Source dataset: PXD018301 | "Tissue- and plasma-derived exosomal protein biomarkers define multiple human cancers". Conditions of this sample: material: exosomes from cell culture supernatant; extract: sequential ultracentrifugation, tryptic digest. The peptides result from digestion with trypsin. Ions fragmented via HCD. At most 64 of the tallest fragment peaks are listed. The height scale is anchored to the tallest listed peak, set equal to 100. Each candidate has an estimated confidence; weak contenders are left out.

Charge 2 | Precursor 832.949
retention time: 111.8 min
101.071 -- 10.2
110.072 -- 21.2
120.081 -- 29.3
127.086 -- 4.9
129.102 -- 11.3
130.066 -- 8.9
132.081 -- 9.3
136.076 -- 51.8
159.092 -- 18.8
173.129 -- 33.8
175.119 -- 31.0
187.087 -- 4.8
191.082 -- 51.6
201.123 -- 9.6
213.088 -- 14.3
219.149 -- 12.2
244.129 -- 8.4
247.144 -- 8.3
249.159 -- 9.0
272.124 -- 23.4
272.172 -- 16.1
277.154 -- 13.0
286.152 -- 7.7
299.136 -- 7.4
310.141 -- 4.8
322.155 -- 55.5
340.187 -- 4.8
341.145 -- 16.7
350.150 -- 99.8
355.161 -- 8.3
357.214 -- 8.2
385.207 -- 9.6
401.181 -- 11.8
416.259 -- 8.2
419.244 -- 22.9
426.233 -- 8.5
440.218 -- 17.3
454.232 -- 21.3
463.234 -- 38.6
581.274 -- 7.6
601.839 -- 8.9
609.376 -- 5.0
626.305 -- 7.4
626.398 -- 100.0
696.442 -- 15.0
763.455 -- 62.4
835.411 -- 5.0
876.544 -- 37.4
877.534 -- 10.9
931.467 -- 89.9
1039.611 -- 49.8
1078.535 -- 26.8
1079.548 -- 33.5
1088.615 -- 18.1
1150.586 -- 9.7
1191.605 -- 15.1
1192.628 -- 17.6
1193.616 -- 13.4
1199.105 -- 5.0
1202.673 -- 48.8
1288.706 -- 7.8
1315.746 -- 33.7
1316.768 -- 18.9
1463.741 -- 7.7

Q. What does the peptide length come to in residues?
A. It has 12 residues.

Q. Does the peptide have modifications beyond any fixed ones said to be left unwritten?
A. Negative.

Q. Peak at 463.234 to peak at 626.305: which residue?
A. gap=163.071; residue=tyrosine (Y); residue mass=163.063

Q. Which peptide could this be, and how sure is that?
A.
* YWLYYLHPILQR | firm, 99%

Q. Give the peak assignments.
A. 175.119 (y1+); 416.259 (y3+); 626.398 (y5+); 763.455 (y6+); 876.544 (y7+); 1039.611 (y8+); 1202.673 (y9+); 601.839 (y9++); 1315.746 (y10+); 350.150 (b2+); 463.234 (b3+); 626.305 (b4+); 286.152 (y2-NH3+); 609.376 (y5-NH3+); 322.155 (a2+); 249.159 (int LY-CO); 277.154 (int LY); 440.218 (int LYY); 101.071 (imm(Q)); 110.072 (imm(H)); 136.076 (imm(Y)); 159.092 (imm(W))

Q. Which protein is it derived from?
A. Beta-1,4-galactosyltransferase 1 (B4galt1, P15535, Mus musculus), residues 194 to 205.

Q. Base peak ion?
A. That peak, m/z 626.398, is y5+: the last 5 residues (PILQR), charge 1+.

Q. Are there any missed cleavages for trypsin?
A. No, none.

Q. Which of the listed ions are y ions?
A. y1, y3, y5, y6, y7, y8, y9 and y10.